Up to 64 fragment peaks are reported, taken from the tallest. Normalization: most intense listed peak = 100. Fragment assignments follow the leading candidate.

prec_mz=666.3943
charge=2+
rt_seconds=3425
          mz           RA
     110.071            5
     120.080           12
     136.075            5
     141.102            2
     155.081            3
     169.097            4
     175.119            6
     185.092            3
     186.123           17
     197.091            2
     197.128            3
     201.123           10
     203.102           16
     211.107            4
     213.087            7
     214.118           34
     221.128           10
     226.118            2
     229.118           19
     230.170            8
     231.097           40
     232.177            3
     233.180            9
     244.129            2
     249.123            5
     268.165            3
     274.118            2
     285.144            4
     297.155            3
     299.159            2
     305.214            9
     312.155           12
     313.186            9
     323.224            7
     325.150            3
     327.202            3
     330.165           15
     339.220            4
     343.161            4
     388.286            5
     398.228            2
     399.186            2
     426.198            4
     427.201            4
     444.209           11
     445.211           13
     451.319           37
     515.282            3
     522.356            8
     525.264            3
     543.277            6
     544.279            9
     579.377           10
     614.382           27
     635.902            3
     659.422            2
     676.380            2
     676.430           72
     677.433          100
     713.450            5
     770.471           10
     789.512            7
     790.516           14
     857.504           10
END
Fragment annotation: {"a2": 203.102, "b2-H2O": 213.087, "internal-PGA": 226.118, "b2": 231.097, "internal-LPG": 268.165, "whole tag": 305.214, "b3-H2O": 312.155, "internal-VNV": 313.186, "internal-EVN-H2O": 325.150, "internal-NVL": 327.202, "b3": 330.165, "internal-EVN": 343.161, "b4-H2O": 426.198, "b4": 444.209, "y1": 451.319, "a5": 515.282, "y2": 522.356, "b5-H2O": 525.264, "b5": 543.277, "y3": 579.377, "y4": 676.430, "y5": 789.512}
Top hit: TEVNVLPGAK[TMTpro]
How sure: 99%
Modifications: a TMTpro tag on K10
Molecular formula: C53[13C]7H103N13[15N]2O18
Error: -3.0 ppm
Cleavages seen: 8 of 9
From protein: Inter-alpha-trypsin inhibitor heavy chain H2 (ITIH2, P19823)
Residues: 167-176
Species: Homo sapiens
Neutral mass: 1330.774 Da

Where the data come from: Taxonomy: Homo sapiens. Digestion was done with trypsin. The spectra come from Orbitrap Exploris 480, and fragmentation was by HCD.